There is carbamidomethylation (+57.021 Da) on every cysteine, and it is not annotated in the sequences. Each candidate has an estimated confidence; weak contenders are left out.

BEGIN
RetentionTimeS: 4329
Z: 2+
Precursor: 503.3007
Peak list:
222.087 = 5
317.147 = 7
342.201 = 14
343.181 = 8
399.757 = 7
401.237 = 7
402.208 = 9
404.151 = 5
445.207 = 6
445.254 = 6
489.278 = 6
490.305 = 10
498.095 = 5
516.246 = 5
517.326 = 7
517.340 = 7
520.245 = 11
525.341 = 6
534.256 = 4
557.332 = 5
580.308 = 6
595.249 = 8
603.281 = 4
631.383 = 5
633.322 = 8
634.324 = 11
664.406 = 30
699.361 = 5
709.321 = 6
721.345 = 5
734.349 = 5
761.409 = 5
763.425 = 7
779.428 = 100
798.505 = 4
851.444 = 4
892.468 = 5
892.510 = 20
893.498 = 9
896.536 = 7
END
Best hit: ILDFISAVK
Estimated confidence: 99%
Lower-ranked matches: none close
Precursor mass error: -3.8 ppm
Explained intensity: 46%
Bonds covered: 4 of 8
From protein: AAA ATPase, central domain protein (Fjoh_3059, A5FFF0)
Order not shown by the fragments: I5-K9
Annotation: b3 = 342.201; b4 = 489.278; y5 = 517.340; y6 = 664.406; y7-H2O = 761.409; y7 = 779.428; y8 = 892.510

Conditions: Organism: Flavobacterium johnsoniae. Sample conditions: medium: CYE medium. The sample was digested using trypsin. Measurements were performed with timsTOF Pro as the instrument.